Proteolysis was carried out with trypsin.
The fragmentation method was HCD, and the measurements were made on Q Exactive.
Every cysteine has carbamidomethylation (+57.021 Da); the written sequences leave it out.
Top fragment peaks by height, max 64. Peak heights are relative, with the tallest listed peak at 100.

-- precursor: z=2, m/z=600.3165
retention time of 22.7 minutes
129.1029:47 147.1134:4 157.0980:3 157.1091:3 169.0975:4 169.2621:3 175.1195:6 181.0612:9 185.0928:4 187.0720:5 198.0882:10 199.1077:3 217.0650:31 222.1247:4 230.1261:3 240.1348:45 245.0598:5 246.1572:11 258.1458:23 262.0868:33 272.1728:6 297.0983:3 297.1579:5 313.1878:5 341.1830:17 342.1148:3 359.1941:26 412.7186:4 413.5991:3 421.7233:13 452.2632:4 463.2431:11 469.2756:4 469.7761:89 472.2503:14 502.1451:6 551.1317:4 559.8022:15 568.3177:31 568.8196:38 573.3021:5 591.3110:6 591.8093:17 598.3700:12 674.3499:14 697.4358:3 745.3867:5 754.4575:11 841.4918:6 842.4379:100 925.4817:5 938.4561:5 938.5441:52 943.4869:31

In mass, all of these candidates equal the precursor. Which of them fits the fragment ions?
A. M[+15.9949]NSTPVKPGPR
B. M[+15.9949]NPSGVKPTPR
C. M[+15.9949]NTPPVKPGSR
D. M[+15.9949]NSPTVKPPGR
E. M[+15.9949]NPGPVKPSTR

Candidate B, M[+15.9949]NPSGVKPTPR.

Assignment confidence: confident, 99%
Interpreted peaks:
469.7761 → y9++
938.5441 → y9
568.8196 → prec-CH4SO++ 13C
262.0868 → b2
568.3177 → prec-CH4SO++
341.1830 → int PSGV
598.3700 → y5
754.4575 → y7
198.0882 → b2-CH4SO
841.4918 → y8
272.1728 → y2
175.1195 → y1
591.3110 → prec-H2O++
245.0598 → b2-NH3
469.2756 → int PSGVK
452.2632 → y4-H2O
342.1148 → b3-NH3
697.4358 → y6
157.1091 → y1-H2O